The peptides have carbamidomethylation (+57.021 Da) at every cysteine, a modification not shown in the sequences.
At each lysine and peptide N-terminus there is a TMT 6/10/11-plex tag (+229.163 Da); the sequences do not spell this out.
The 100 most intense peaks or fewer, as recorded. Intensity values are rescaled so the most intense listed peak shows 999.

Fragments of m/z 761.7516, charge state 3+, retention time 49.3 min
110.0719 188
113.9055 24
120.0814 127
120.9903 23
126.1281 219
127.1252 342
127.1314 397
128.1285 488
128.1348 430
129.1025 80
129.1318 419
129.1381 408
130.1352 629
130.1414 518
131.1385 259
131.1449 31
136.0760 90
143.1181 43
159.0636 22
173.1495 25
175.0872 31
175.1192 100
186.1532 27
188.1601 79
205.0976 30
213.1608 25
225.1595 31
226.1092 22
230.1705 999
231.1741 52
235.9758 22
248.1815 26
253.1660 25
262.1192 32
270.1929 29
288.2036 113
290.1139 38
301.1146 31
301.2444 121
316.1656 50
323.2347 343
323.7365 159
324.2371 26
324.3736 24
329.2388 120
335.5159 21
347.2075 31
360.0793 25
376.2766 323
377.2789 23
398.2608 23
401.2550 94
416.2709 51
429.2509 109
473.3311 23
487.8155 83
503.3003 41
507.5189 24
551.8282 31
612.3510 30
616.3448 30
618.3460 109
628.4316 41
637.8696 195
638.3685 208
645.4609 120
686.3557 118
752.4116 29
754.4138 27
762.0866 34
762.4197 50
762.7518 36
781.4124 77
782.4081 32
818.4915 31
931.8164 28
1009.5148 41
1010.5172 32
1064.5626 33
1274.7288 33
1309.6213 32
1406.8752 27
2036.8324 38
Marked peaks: 376.2766 is y1, 645.4609 is y3, 323.2347 is y3²⁺, 487.8155 is y6²⁺, 1274.7288 is y9, 637.8696 is y9²⁺, 329.2388 is b1, 416.2709 is b2, 618.3460 is b3, 781.4124 is b4, 1009.5148 is b6, 1309.6213 is b9, 628.4316 is y3-NH3, 398.2608 is b2-H2O, 301.2444 is a1, 301.1146 is int. GNE, 136.0760 is imm. Y, 230.1705 is tag ion, 126.1281 is reporter ion, 127.1252 is reporter ion, 127.1314 is reporter ion, 128.1285 is reporter ion, 128.1348 is reporter ion, 129.1318 is reporter ion, 129.1381 is reporter ion, 130.1352 is reporter ion, 130.1414 is reporter ion, 131.1385 is reporter ion, 131.1449 is reporter ion, 231.1741 is tag ion 13C, 323.7365 is y3²⁺ 13C, 324.2371 is y3²⁺ 13C2, 377.2789 is y1 13C, 638.3685 is y9²⁺ 13C, 1010.5172 is b6 13C
Ranking:
1) VSW(ox)YLDGNEITDLRK, fairly high, 90%
PTMs: oxidation on W3
Molecular formula: C97[13C]8H165N23[15N]2O31
Calculated monoisotopic mass: 2282.2312 Da
Error: +0.8 ppm
Matched intensity: 77%
Cleavages seen: 8 of 14
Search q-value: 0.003
From protein: Titin (Ttn, A2ASS6)
Taxon: Mus musculus
Neutral mass: 2282.233 Da
Residues whose order the peaks leave open: L5-D6, G7-E9, I10-D12, L13-R14

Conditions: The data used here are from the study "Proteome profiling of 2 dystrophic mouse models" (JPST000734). The biological source of the sample is Mus musculus. Recorded for this sample: strain: C57BL/6 background; material: tibialis anterior muscle; health: mixed: healthy and Duchenne muscular dystrophy models; time: 80 weeks of age; multiplexed genotypes: wild type, mdx, mdx52 (3 mice each); fraction: IEF fraction 51. Cleavage enzyme: trypsin. Acquired on Q Exactive with HCD.